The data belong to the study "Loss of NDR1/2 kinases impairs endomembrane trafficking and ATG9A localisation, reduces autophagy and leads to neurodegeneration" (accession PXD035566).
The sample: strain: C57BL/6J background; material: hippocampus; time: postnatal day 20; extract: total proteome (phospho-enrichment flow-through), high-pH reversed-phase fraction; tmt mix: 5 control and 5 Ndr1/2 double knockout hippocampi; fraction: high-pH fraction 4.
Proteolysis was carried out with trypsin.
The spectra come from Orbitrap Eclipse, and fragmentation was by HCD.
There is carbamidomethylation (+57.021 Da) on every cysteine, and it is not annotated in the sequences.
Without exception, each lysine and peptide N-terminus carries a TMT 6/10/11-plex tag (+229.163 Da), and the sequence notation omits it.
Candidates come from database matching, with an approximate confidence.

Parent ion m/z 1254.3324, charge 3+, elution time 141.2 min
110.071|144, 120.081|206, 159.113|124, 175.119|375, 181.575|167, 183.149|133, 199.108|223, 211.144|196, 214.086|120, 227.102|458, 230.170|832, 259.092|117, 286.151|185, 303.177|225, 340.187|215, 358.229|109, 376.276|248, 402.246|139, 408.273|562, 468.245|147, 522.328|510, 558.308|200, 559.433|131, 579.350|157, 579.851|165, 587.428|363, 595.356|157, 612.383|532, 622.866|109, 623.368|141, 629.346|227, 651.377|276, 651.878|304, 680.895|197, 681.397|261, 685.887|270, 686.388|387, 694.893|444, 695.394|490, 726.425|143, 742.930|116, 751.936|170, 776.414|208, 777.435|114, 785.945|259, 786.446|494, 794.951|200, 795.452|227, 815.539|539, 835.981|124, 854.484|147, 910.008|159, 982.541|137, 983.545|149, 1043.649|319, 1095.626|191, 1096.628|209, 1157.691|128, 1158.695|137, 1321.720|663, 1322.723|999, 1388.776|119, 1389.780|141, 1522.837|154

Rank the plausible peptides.
KLDLDNSGSLSVEEFM[+15.9949]SLPELQQNPLVQR
Estimated confidence: confident, 99%

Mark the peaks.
{"y1": 175.119, "y2": 303.177, "y3": 402.246, "y5": 612.383, "y6": 726.425, "y7": 854.484, "y8": 982.541, "y9": 1095.626, "y11": 1321.720, "b1": 587.428, "b3": 815.539, "b3^2": 408.273, "b5": 1043.649, "b5^2": 522.328, "b6": 1157.691, "b6^2": 579.350, "b7^2": 622.866, "b8^2": 651.377, "b9": 1388.776, "b9^2": 694.893, "b11^2": 794.951, "y2-17": 286.151, "y5-17": 595.356, "b9-18^2": 685.887, "b11-18^2": 785.945, "a1": 559.433, "int LP-28": 183.149, "int PE-28": 199.108, "int LP": 211.144, "int PE": 227.102, "int EE": 259.092, "int LPE": 340.187, "int PELQ": 468.245, "immonium F": 120.081, "cleaved tag": 230.170, "b6^2 13C": 579.851, "b7^2 13C": 623.368, "b8^2 13C": 651.878, "b9-18^2 13C": 686.388, "b9^2 13C": 695.394, "b11^2 13C": 795.452, "y8 13C": 983.545, "y9 13C": 1096.628, "b6 13C": 1158.695, "y11 13C": 1322.723, "b9 13C": 1389.780}

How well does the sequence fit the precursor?
Taking 1254.3326 as the calculated m/z, the error equals -0.1 ppm.

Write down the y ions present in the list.
y1, y2, y3, y5, y6, y7, y8, y9 and y11.

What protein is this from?
Calcineurin subunit B type 1 (Ppp3r1, Q63810), residues 29 to 57.

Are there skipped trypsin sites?
The sequence shows 1: after K1.